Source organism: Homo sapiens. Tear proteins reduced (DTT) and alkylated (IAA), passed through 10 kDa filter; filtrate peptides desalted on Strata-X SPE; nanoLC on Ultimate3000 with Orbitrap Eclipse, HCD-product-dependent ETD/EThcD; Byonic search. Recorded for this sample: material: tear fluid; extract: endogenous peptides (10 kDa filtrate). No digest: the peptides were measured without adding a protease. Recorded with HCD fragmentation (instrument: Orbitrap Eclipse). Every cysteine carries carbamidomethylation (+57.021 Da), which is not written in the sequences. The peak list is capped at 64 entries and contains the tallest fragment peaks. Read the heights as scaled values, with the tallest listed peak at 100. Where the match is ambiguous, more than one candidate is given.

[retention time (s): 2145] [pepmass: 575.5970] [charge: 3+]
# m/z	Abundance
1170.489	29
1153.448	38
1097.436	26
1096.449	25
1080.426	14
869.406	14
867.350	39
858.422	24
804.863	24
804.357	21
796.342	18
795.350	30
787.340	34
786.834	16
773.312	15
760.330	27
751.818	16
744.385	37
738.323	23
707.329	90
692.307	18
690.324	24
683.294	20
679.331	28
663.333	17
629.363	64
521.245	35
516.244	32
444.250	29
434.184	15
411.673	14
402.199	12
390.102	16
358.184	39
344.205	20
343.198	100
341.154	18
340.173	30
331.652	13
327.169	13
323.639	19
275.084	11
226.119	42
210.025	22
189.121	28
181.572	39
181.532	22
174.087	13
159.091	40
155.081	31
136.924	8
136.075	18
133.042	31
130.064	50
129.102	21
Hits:
1) NSRYWCNDGKTPGAV, probability 0.99
Molecular formula: C73H109N23O24S; Explained intensity: 63%; Organism: Homo sapiens; Neutral mass: 1723.769 Da
What each peak is:
189.121 y2
343.198 y4
444.250 y5
629.363 y7
744.385 y8
858.422 y9
358.184 b3
521.245 b4
707.329 b5
867.350 b6
434.184 b6^2+
1153.448 b9
804.357 b14^2+
340.173 b3-H2O
341.154 b3-NH3
683.294 b11-NH3^2+
760.330 b13-NH3^2+
795.350 b14-H2O^2+
174.087 a2
679.331 a5
155.081 internal PG
226.119 internal PGA
275.084 internal CN
327.169 internal TPGA
402.199 internal DGKT
133.042 immonium C(cam)
136.075 immonium Y
159.091 immonium W
804.863 b14^2+ M+1